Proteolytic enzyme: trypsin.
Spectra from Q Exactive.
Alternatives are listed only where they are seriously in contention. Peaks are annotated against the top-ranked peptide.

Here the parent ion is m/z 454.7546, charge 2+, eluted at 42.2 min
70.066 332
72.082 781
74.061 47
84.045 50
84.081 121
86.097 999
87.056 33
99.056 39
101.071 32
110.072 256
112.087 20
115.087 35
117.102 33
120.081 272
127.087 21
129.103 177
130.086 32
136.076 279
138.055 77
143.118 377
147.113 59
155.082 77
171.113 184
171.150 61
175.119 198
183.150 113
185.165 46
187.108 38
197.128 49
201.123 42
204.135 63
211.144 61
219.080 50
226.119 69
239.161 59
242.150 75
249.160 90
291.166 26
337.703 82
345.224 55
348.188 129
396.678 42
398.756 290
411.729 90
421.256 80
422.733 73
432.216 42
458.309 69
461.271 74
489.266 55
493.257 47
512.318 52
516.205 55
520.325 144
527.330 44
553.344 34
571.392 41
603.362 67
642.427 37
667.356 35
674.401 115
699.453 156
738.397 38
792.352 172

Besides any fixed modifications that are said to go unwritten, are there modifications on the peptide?
Yes. To report: oxidation on M4.

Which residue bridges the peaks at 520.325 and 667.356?
The match is methionine (M) with oxidation: gap 147.031, residue mass 147.035.

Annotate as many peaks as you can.
72.082 (Imm-V), 86.097 (Imm-L/I), 112.087 (Imm-R-NH3), 120.081 (Imm-F), 143.118 (a2), 171.113 (b2), 175.119 (y1), 219.080 (int(AM[+15.9949])), 242.150 (b3), 421.256 (y3), 520.325 (y4), 603.362 (y5-CH4SO), 667.356 (y5), 674.401 (y6-CH4SO), 738.397 (y6)

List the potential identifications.
1. GLAM[+15.9949]VFVR [firm, 99%]

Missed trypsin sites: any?
No, none.

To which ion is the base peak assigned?
m/z 86.097 = Imm-L/I; the immonium ion of leucine or isoleucine.

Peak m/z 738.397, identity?
At m/z 738.397 the ion is y6, which denotes the last 6 residues (AMVFVR), charge 1+.

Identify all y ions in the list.
y1, y3, y4, y5 and y6.